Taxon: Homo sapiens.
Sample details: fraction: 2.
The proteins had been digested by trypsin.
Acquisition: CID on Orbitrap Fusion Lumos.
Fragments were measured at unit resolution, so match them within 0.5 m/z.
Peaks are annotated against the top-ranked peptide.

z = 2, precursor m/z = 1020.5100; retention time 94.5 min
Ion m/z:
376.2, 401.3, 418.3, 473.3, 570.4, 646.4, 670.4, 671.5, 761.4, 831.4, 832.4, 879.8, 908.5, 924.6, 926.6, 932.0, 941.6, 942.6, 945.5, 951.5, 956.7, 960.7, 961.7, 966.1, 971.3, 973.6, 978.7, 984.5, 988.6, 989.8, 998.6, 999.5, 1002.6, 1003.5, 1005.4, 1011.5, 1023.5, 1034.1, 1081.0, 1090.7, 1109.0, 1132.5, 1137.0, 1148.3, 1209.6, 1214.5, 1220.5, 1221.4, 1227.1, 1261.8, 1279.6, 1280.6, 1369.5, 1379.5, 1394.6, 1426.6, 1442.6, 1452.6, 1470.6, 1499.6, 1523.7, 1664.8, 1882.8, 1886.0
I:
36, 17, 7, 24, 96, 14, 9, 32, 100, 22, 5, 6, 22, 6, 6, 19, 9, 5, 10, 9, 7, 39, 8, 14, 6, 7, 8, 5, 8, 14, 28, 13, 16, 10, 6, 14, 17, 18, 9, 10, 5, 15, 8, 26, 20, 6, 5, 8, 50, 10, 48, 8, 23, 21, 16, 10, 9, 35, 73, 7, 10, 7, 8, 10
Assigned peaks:
- y1, 376.2
- b2, 418.3
- y2, 473.3
- y3, 570.4
- b4, 646.4
- y4, 671.5
- b5, 761.4
- y5, 831.4
- y5 13C, 832.4
- b6, 908.5
- b7-H2O, 1005.4
- p-H2O(2+), 1011.5
- b7, 1023.5
- y7, 1132.5
- b8, 1209.6
- y8, 1279.6
- y8 13C, 1280.6
- b9, 1369.5
- y9, 1394.6
- a10, 1442.6
- b10-H2O, 1452.6
- b10, 1470.6
- y10, 1523.7
- b12, 1664.8
Best candidate: [+229.1629]-TSVEDFDWC[+57.0215]TPPK[+229.1629] (99%)
Mods: a TMT 6/10/11-plex tag on the N-terminus, carbamidomethylation on C9 and a TMT 6/10/11-plex tag on K13 | Formula: C86[13C]8H140N18[15N]2O28S | Explained intensity: 57% | Cleavages seen: 11 of 12 | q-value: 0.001 | Measured neutral mass: 2039.005 Da | Termini: one end was not made by the enzyme